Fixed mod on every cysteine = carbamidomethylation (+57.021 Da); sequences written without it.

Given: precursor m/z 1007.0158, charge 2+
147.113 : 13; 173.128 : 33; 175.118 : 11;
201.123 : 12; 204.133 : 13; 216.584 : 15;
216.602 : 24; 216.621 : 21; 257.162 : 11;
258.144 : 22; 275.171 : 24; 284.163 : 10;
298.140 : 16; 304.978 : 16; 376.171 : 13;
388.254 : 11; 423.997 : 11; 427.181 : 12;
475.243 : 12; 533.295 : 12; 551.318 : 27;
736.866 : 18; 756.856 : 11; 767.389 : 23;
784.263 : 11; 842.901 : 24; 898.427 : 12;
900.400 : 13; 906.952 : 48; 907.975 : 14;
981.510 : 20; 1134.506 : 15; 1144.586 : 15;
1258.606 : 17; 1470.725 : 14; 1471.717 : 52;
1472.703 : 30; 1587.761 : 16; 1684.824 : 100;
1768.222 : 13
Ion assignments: 147.113 -> y1, 173.128 -> a2, 201.123 -> b2, 257.162 -> y2-H2O, 258.144 -> y2-NH3, 275.171 -> y2, 298.140 -> int. PAE, 388.254 -> y3, 427.181 -> int. PAEE, 551.318 -> y4, 767.389 -> y6, 842.901 -> y14++, 898.427 -> y15-NH3++, 906.952 -> y15++, 981.510 -> y8, 1144.586 -> y9, 1587.761 -> y13, 1684.824 -> y14
Best match: TVKPAEENYTITDYIQK (99%)
PTMs: none | Chemical formula: C90H141N21O31 | Theoretical neutral mass: 2012.0102 Da | Precursor error: +3.4 ppm | Matched intensity: 54% | Backbone bonds with an ion: 10 of 16

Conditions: Protein digestion was performed with trypsin. Instrument used: Q Exactive HF-X. Fragmentation used: HCD.